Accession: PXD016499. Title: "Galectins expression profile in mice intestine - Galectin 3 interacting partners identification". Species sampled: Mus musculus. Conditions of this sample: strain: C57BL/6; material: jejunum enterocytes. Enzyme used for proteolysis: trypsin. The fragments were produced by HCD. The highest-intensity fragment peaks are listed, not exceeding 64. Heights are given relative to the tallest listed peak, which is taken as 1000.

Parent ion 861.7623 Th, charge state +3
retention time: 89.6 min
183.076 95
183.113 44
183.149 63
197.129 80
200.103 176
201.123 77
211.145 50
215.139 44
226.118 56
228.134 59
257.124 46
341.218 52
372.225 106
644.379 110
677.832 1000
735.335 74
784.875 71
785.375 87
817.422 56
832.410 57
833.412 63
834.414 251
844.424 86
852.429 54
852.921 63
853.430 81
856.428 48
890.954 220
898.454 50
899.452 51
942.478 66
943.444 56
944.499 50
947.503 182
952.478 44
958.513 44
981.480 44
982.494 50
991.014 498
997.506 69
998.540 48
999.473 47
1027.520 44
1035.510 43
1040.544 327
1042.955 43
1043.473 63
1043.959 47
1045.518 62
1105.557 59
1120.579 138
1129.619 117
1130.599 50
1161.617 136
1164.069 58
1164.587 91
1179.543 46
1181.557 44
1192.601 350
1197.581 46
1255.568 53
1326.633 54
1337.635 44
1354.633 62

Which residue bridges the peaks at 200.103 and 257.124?
They sit 57.021 apart, and that matches glycine (G) (residue mass 57.021).

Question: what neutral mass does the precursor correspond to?
Neutral mass = 3 × (m/z − 1.00728) = 2582.265 Da.

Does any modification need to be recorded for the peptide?
The answer is yes: carbamidomethylation on C5.

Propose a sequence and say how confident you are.
AQGSC(cam)VSLIVVDPEADRFFSMVR (0.99)

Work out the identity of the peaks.
b2-NH3 at 183.076 | internal SL-H2O at 183.113 | b2 at 200.103 | internal SL at 201.123 | b3 at 257.124 | y11 2+ at 677.832 | y12 2+ at 735.335 | y13 2+ at 784.875 | b8-H2O at 785.375 | y14 2+ at 834.414 | y15 2+ at 890.954 | b9-H2O at 898.454 | b17 2+ at 899.452 | y16 2+ at 947.503 | y17-NH3 2+ at 982.494 | y17 2+ at 991.014 | b10-H2O at 997.506 | y18 2+ at 1040.544 | y19 2+ at 1120.579 | y20 2+ at 1164.069 | y21 2+ at 1192.601 | y11-NH3 at 1337.635 | y11 at 1354.633